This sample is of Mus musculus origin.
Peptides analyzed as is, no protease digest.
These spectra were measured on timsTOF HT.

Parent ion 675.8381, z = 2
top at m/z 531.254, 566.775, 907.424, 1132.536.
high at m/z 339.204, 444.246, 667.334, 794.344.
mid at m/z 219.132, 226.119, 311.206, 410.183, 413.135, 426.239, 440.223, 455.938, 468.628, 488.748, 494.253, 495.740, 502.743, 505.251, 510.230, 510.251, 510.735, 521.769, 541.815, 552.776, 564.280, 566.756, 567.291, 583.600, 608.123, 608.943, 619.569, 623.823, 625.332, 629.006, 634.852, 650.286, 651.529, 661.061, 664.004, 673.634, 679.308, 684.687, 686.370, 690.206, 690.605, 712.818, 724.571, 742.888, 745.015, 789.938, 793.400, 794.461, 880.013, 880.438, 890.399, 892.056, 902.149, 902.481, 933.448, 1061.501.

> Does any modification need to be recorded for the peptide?
No, none.

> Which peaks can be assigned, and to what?
y2	219.13
int. PGA	226.12
int. LPGA	339.20
y5-H2O	426.24
y5	444.25
b10++	502.74
y10-H2O++	510.25
b11++	531.25
b6	564.28
b12++	566.78
prec-NH3++	667.33
b7	679.31
b8	794.34
b9-NH3	890.40
b9	907.42
b11	1061.50
b12	1132.54

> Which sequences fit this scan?
NAAGHLDDLPGALS (99%)